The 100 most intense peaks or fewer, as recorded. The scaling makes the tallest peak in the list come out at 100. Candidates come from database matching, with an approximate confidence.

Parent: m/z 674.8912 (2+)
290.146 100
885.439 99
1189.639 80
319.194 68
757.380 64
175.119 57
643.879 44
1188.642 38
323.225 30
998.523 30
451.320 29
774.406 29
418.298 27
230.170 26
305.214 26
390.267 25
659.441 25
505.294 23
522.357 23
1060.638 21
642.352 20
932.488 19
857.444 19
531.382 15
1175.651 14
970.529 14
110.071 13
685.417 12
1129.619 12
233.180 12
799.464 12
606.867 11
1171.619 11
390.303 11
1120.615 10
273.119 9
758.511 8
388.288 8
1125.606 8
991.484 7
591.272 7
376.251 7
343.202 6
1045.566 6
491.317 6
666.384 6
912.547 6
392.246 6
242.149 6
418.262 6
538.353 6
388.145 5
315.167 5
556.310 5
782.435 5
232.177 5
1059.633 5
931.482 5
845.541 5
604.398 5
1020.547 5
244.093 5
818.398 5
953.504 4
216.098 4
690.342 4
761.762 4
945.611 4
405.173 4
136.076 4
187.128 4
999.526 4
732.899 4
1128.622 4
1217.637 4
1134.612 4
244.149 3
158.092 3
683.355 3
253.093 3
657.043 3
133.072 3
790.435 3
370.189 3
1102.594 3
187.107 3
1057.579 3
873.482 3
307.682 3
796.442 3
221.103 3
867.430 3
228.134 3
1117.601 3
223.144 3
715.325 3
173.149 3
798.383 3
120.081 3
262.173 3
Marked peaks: 175.119 (y1 +R), 290.146 (y2 +D), 405.173 (y3 +D), 591.272 (y5 +SV), 690.342 (y6 +V), 818.398 (y7 +Q), 931.482 (y8 +L), 418.298 (b1 +(+304.21)-L), 531.382 (b2 +L), 659.441 (b3 +Q), 758.511 (b4 +V), 845.541 (b5 +S), 1059.633 (b7 +VD), 158.092 (y1-17), 273.119 (y2-17), 388.145 (y3-17), 390.303 (a1), 315.167 (internal QVS), 305.214 (tag ion)
Candidates:
  (+304.21)-LLQVSVDDR | confident, 99%
Molecular formula: C52[13C]7H102N14[15N]2O19
Theoretical neutral mass: 1347.7683 Da
Precursor mass error: -0.3 ppm
Matched intensity: 24%
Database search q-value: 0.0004
From protein: Utrophin (Utrn, E9Q6R7)
Position in protein: 2781-2789
Precursor neutral mass: 1347.768 Da
Order taken from the database: none

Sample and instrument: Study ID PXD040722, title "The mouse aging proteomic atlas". The sample material stems from Mus musculus. The sample: strain: C57BL/6J; genotype: wild type; mixed in run: ages 6, 15, 24 and 30 months. For digestion, trypsin was used. The peptides were measured on Orbitrap Fusion Lumos.